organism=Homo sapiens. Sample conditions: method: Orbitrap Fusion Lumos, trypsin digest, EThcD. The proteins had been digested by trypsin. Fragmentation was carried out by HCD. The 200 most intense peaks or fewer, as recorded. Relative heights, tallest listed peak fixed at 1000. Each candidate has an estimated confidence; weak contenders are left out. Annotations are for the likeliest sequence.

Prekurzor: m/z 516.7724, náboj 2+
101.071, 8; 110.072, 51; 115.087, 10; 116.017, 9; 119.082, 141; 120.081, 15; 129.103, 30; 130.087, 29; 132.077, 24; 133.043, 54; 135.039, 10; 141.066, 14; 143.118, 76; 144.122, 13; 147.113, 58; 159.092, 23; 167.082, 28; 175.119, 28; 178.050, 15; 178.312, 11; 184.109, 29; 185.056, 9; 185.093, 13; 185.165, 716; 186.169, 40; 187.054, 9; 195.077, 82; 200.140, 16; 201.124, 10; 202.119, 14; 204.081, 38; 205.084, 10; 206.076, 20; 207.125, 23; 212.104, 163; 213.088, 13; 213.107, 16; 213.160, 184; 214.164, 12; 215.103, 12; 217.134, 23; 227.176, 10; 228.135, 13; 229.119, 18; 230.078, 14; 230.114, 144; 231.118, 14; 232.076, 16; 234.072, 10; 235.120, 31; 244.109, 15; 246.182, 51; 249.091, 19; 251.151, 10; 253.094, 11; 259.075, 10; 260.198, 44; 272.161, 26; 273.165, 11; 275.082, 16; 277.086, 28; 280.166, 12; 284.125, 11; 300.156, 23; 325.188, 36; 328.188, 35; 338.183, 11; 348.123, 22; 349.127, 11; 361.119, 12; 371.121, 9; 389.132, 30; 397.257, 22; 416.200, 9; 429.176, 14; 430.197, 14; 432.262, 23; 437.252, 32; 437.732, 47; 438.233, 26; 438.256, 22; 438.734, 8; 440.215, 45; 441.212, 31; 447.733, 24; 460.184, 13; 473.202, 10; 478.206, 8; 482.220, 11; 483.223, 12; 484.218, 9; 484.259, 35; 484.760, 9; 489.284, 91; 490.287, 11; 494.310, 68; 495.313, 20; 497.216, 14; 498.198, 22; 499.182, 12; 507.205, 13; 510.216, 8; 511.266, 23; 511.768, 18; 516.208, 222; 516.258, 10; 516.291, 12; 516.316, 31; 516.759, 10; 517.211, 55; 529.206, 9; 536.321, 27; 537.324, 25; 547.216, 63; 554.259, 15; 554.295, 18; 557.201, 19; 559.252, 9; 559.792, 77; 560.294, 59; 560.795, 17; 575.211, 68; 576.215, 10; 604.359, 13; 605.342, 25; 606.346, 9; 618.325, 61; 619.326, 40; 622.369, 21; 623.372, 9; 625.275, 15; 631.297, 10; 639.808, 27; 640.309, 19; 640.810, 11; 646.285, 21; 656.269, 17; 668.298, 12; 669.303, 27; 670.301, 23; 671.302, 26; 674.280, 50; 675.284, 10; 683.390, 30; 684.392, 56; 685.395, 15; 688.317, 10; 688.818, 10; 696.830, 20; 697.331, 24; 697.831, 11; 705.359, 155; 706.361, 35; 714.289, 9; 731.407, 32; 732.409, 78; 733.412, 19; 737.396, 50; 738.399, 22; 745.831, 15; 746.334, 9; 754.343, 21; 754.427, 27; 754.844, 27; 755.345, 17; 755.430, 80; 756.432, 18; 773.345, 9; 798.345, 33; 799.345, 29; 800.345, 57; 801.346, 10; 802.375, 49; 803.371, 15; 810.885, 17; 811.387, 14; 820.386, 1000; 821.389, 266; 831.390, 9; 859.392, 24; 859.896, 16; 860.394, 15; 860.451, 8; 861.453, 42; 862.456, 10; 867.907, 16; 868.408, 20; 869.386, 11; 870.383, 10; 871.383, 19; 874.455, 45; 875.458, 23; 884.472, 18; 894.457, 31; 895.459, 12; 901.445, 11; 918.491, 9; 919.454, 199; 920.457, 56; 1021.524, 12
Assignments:
ion	m/z
y1+ +K	147.113
y2+ +V	246.182
y3+ +W	432.262
y4+ +G	489.284
y5+ +E	618.325
y6+ +S	705.359
y7+ +D	820.386
y8+ +V	919.454
b2+ +LV	213.160
b3+ +D	328.188
y1-H2O+	129.103
y1-NH3+	130.087
y7-H2O+	802.375
y8-H2O+	901.445
a2+	185.165
int(VD)	215.103
int(GW)	244.109
int(DSEG)	389.132
int(SEGW)	460.184
immonium W	159.092
a2+ M+1	186.169
b2+ M+1	214.164
y4+ M+1	490.287
y5+ M+1	619.326
y6+ M+1	706.361
y7+ M+1	821.389
y8+ M+1	920.457
Call: LVDSEGWVK, 99%
Chemical formula: C47H73N11O15; Error: +1.4 ppm; Intensity explained: 42%; From protein: Polymeric immunoglobulin receptor (PIGR, P01833); Taxon: Homo sapiens; Measured neutral mass: 1031.530 Da; Peptide ends: one end was not made by the enzyme; Stretches of unproven order: none